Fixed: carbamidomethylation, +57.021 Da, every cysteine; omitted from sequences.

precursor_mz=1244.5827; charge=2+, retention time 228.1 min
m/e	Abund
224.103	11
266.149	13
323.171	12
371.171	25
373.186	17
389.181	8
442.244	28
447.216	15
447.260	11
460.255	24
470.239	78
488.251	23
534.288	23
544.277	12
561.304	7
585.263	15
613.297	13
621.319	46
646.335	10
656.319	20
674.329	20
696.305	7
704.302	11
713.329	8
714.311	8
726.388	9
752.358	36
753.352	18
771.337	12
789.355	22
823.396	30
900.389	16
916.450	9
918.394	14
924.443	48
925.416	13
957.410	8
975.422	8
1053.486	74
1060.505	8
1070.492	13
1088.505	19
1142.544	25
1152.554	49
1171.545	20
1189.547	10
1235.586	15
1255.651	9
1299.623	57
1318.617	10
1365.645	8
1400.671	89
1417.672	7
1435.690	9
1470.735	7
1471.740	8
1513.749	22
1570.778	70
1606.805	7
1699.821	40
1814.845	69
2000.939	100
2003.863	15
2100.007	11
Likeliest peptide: FGPSVWDEGLTFVETAMSSGGSVK
Certainty: firm
Not ruled out: none close
Modifications: none | Theoretical neutral mass: 2487.1628 Da | Precursor mass error: -4.8 ppm | Matched intensity: 83% | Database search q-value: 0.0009 | Neutral mass: 2487.151 Da | Specificity: one end was not made by the enzyme
Fragment matches:
- y(19), 2000.939
- y(14), 1400.671
- b(5)-H2O, 470.239
- y(11), 1053.486
- y(16), 1570.778
- y(18), 1814.845
- y(13), 1299.623
- y(12), 1152.554
- y(10), 924.443
- y(7), 621.319
- y(17), 1699.821
- y(8), 752.358
- y(9), 823.396
- y(22)++, 1142.544
- b(4)-H2O, 371.171
- a(5), 460.255
- b(5), 488.251
- y(6), 534.288
- b(7), 789.355
- y(15), 1513.749
- b(6)-H2O, 656.319
- b(11)-H2O, 1171.545
- b(6), 674.329
- b(10), 1088.505
- int. SVW, 373.186
- b(8)-H2O, 900.389
- int. PSVWD, 585.263
- precursor-H2O++, 1235.586
- b(8), 918.394
- b(10)-H2O, 1070.492
- y(5), 447.260
- y(20), 2100.007
- a(6), 646.335
- b(12)-H2O, 1318.617
- b(11), 1189.547
- b(13), 1435.690
- b(4), 389.181
- int. PSVWDE, 714.311
- a(10), 1060.505
- b(9), 975.422
- b(9)-H2O, 957.410
- b(13)-H2O, 1417.672

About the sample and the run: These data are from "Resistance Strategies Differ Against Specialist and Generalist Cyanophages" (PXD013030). Recorded for this sample: organism: Synechococcus; treatment: cyanophage infection. Protease for the digest: trypsin. Spectra were acquired by HCD fragmentation; the instrument was Q Exactive.